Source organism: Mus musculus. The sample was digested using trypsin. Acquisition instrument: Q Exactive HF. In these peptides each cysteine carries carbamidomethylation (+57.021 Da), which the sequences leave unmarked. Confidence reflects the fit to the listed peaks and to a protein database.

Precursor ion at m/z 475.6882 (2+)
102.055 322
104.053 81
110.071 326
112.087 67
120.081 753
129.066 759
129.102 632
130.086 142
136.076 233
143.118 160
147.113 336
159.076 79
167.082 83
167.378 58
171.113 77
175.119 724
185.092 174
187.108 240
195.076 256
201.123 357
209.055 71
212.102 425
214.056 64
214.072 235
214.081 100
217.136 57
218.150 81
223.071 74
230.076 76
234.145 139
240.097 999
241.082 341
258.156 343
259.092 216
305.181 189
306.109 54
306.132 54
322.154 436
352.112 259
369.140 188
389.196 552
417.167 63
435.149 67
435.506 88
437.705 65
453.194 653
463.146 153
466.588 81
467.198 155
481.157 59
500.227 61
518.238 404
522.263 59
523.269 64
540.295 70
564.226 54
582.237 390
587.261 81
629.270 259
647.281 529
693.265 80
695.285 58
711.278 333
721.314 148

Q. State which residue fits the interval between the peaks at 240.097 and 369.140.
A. They sit 129.043 apart, and that matches glutamate (E) (residue mass 129.043).

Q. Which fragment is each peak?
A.
175.119: y_1+ +R
322.154: y_2+ +M(+15.99)
453.194: y_3+ +M
582.237: y_4+ +E
711.278: y_5+ +E
240.097: b_2+ +(-17.03)-QQ
369.140: b_3+ +E
258.156: y_2-CH4SO+
389.196: y_3-CH4SO+
518.238: y_4-CH4SO+
564.226: y_4-H2O+
647.281: y_5-CH4SO+
693.265: y_5-H2O+
223.071: b_2-NH3+
352.112: b_3-NH3+
481.157: b_4-NH3+
212.102: a_2+
102.055: imm. E
104.053: imm. M
112.087: imm. R-NH3

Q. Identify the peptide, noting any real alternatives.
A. (-17.03)-QQEEMM(+15.99)R
Conf.: high

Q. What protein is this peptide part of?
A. Non-POU domain-containing octamer-binding protein (Nono, Q99K48), residues 360 to 366.